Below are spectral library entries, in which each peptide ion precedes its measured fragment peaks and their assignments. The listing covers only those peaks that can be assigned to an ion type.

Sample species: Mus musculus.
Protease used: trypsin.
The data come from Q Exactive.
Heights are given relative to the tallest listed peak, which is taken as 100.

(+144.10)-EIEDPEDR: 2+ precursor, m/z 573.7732
> 112.087[2] [immonium R-NH3]
> 145.109[6] [tag ion]
> 158.093[4] [y(1)-NH3+]
> 175.119[36] [y(1)+]
> 199.108[3] [PE-CO internal]
> 227.103[5] [PE internal]
> 246.157[14] [a(1)+]
> 273.120[5] [y(2)-NH3+]
> 274.152[32] [b(1)+]
> 290.146[28] [y(2)+]
> 342.130[5] [EDP internal]
> 359.241[3] [a(2)+]
> 387.236[9] [b(2)+]
> 419.189[1] [y(3)+]
> 488.284[2] [a(3)+]
> 498.231[3] [y(4)-H2O+]
> 499.215[10] [y(4)-NH3+]
> 516.242[100] [y(4)+]
> 516.278[9] [b(3)+]
> 613.299[3] [b(4)-H2O+]
> 614.243[1] [y(5)-NH3+]
> 631.308[32] [b(4)+]
> 760.312[4] [y(6)+]
> 857.403[1] [b(6)+]
> 873.396[7] [y(7)+]
Match confidence: 99%

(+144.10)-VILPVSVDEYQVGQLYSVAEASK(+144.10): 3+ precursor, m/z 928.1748
> 101.071[11] [immonium Q]
> 136.076[68] [immonium Y]
> 145.108[25] [tag ion]
> 244.177[17] [b(1)+]
> 285.155[10] [QVG internal]
> 291.215[54] [y(1)+]
> 302.134[15] [SVD internal]
> 357.262[50] [b(2)+]
> 378.247[43] [y(2)+]
> 442.351[17] [a(3)+]
> 449.284[43] [y(3)+]
> 470.346[100] [b(3)+]
> 498.256[12] [PVSVD internal]
> 560.316[10] [y(4)-H2O+]
> 578.327[26] [y(4)+]
> 627.299[10] [PVSVDE internal]
> 649.365[48] [y(5)+]
> 666.467[40] [b(5)+]
> 735.489[26] [b(6)-H2O+]
> 748.432[17] [y(6)+]
> 753.500[18] [b(6)+]
> 834.556[17] [b(7)-H2O+]
> 835.465[29] [y(7)+]
> 967.595[15] [b(8)+]
> 980.513[8] [y(8)-H2O+]
> 981.502[7] [y(8)-NH3+]
> 998.528[31] [y(8)+]
> 1096.638[28] [b(9)+]
> 1111.612[12] [y(9)+]
> 1296.695[12] [y(11)+]
Match confidence: 99%

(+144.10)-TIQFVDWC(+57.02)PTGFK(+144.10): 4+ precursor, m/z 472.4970
> 101.071[5] [immonium Q]
> 120.081[100] [immonium F]
> 133.043[22] [immonium C(cam)]
> 145.108[15] [tag ion]
> 159.092[32] [immonium W]
> 171.113[9] [PT-CO internal]
> 199.108[3] [PT internal]
> 215.103[4] [VD internal]
> 218.162[8] [a(1)+]
> 246.157[25] [b(1)+]
> 258.091[3] [C(+57.02)P internal]
> 274.119[30] [DW-CO internal]
> 291.215[53] [y(1)+]
> 302.113[21] [DW internal]
> 319.122[3] [WC(+57.02)-CO internal]
> 331.246[6] [a(2)+]
> 341.230[5] [b(2)-H2O+]
> 347.117[4] [WC(+57.02) internal]
> 347.207[4] [y(5)++]
> 359.139[3] [C(+57.02)PT internal]
> 359.241[40] [b(2)+]
> 362.171[4] [FVD internal]
> 375.200[6] [QFV internal]
> 418.216[6] [y(6)-H2O++]
> 427.222[3] [y(6)++]
> 438.283[22] [y(2)+]
> 459.305[16] [a(3)+]
> 462.144[8] [DWC(+57.02) internal]
> 487.300[96] [b(3)+]
> 495.305[60] [y(3)+]
> 578.342[9] [y(4)-H2O+]
> 596.353[23] [y(4)+]
> 606.377[7] [a(4)+]
> 617.343[6] [b(4)-NH3+]
> 634.369[33] [b(4)+]
> 675.396[14] [y(5)-H2O+]
> 693.406[43] [y(5)+]
> 733.438[3] [b(5)+]
> 848.464[9] [b(6)+]
> 853.437[5] [y(6)+]
Match confidence: 99%

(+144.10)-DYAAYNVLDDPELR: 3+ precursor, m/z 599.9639
> 136.076[31] [immonium Y]
> 145.108[7] [tag ion]
> 158.092[4] [y(1)-NH3+]
> 175.119[22] [y(1)+]
> 185.092[1] [DP-CO internal]
> 199.108[2] [PE-CO internal]
> 201.123[2] [LD-CO internal]
> 213.087[2] [DP internal]
> 227.103[6] [PE internal]
> 229.118[2] [LD internal]
> 257.653[2] [y(4)++]
> 260.136[7] [b(1)+]
> 271.176[4] [y(2)-NH3+]
> 278.113[6] [YN internal]
> 288.203[28] [y(2)+]
> 340.187[3] [PEL internal]
> 344.145[1] [LDD internal]
> 395.205[2] [a(2)+]
> 417.244[2] [y(3)+]
> 423.199[9] [b(2)+]
> 466.242[5] [a(3)+]
> 494.237[36] [b(3)+]
> 496.288[1] [y(4)-H2O+]
> 497.271[7] [y(4)-NH3+]
> 514.298[100] [y(4)+]
> 537.280[4] [a(4)+]
> 565.274[67] [b(4)+]
> 629.325[12] [y(5)+]
> 700.342[7] [a(5)+]
> 726.337[2] [y(6)-H2O+]
> 728.337[17] [b(5)+]
> 744.352[20] [y(6)+]
> 814.384[4] [a(6)+]
> 842.380[31] [b(6)+]
> 857.436[19] [y(7)+]
> 956.507[3] [y(8)+]
Match confidence: 99%